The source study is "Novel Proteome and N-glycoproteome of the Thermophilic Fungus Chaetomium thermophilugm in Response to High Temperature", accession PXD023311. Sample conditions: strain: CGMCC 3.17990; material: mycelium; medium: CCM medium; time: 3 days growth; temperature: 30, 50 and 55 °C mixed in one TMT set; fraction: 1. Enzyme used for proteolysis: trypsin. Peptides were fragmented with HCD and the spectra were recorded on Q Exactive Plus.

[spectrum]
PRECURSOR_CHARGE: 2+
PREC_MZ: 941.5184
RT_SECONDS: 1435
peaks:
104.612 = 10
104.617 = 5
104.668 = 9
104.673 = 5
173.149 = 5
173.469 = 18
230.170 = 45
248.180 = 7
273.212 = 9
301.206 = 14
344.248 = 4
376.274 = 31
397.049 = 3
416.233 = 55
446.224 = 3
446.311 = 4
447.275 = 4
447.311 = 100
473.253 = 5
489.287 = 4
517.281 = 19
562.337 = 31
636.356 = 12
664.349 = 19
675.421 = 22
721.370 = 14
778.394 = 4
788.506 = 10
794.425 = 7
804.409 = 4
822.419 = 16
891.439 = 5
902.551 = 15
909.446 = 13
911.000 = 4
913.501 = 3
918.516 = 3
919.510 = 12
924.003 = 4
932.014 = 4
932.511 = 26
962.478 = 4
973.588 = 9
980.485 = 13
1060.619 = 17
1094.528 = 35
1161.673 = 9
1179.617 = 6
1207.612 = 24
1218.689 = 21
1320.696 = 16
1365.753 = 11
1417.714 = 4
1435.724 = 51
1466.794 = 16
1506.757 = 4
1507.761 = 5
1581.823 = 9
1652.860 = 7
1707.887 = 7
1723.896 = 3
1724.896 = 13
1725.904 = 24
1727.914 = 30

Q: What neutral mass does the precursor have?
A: 1881.022 Da. Working: subtract the proton mass 1.00728 from the m/z, then multiply by 2.

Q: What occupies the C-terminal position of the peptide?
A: That is lysine (K).

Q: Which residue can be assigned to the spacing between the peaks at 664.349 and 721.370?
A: Here the gap is 57.021, a match for glycine (G) with its residue mass of 57.021.

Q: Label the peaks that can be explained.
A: 376.27 y1, 447.31 y2, 562.34 y3, 675.42 y4, 788.51 y5, 902.55 y6, 973.59 y7, 1060.62 y8, 1161.67 y9, 1218.69 y10, 1365.75 y11, 1466.79 y12, 1581.82 y13, 301.21 b1, 416.23 b2, 517.28 b3, 664.35 b4, 721.37 b5, 822.42 b6, 909.45 b7, 980.49 b8, 1094.53 b9, 1207.61 b10, 1320.70 b11, 1435.72 b12, 1506.76 b13, 804.41 b6-H2O, 891.44 b7-H2O, 962.48 b8-H2O, 1417.71 b12-H2O, 273.21 a1, 489.29 a3, 636.36 a4, 794.43 a6, 1179.62 a10, 932.51 prec-H2O++, 230.17 intact tag, 1507.76 b13 M+1

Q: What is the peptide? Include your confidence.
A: [TMT6plex]-ADTFGTSANIIDAK[TMT6plex] (near certain, 99%)

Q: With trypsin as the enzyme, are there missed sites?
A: No.

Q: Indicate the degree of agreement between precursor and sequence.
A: The error is -1.4 ppm relative to the theoretical m/z of 941.5197.